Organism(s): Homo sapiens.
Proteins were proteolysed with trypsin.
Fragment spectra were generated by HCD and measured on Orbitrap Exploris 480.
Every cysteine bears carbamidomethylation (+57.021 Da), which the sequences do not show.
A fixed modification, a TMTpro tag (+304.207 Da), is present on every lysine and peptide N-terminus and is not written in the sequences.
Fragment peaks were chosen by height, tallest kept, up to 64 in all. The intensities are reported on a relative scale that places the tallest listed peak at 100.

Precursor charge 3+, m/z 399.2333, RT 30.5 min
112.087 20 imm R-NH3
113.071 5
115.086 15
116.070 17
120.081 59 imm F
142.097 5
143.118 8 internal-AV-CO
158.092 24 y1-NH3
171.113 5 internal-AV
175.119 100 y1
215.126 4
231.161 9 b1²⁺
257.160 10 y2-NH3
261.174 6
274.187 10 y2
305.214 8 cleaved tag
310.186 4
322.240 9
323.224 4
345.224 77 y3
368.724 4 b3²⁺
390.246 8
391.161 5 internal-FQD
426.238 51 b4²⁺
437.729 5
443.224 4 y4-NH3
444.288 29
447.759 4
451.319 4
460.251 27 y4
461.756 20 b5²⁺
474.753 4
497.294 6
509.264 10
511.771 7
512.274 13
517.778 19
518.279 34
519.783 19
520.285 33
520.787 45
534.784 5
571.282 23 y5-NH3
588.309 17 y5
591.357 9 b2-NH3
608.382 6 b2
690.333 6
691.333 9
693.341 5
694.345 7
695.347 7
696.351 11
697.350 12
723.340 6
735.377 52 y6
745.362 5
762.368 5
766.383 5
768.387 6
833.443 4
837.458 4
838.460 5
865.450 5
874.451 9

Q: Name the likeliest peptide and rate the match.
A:
#1 RFQDAVR | 99%

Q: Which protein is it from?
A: ATP-dependent 6-phosphofructokinase, platelet type (PFKP, Q01813), residues 375 to 381.

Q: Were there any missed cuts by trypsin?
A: The number of missed sites is 1: after R1.

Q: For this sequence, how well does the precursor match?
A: Theoretical m/z = 399.2337, thus error = -1.1 ppm.

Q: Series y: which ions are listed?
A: y1, y2, y3, y4, y5 and y6.